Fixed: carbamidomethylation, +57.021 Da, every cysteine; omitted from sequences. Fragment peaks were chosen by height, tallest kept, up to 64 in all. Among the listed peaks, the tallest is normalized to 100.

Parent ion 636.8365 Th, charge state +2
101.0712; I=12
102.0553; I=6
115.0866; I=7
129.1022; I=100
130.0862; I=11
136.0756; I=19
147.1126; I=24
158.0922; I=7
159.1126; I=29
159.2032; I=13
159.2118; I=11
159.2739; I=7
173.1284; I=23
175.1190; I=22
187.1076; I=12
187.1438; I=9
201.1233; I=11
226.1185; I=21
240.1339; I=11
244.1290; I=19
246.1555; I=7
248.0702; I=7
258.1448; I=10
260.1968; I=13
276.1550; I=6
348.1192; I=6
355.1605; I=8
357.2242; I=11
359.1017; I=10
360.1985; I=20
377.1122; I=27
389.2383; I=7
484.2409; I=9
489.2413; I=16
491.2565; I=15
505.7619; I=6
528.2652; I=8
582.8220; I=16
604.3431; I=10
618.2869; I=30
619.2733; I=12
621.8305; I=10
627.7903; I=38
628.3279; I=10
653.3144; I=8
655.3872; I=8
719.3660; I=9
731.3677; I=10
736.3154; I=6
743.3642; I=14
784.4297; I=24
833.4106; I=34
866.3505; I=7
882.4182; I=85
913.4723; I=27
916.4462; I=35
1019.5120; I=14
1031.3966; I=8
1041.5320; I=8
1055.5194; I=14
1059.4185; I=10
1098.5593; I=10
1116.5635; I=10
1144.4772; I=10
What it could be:
* SLRGQLEEQGR (0.99)
Modifications: none; Chemical formula: C51H89N19O19; Precursor mass error: +0.2 ppm; Intensity explained: 30%; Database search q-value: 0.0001; Protein: FYVE and coiled-coil domain-containing protein 1 (FYCO1, Q9BQS8); Protein positions: 1027-1037; Protein's organism: Homo sapiens
Peak assignments:
175.1190 → y_1
360.1985 → y_3
489.2413 → y_4
618.2869 → y_5
731.3677 → y_6
916.4462 → y_8
201.1233 → b_2
357.2242 → b_3
655.3872 → b_6
784.4297 → b_7
913.4723 → b_8
1041.5320 → b_9
1098.5593 → b_10
158.0922 → y_1-NH3
1055.5194 → y_9-NH3
528.2652 → y_9-NH3++
173.1284 → a_2
628.3279 → p-NH3++
101.0712 → imm. Q
102.0553 → imm. E

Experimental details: Material from Homo sapiens was analysed. The sample: material: right atrium biopsy; clinical group: mitral valve regurgitation; fraction: 5. The peptides come from proteins digested with trypsin. Instrument = Q Exactive; fragmentation = HCD.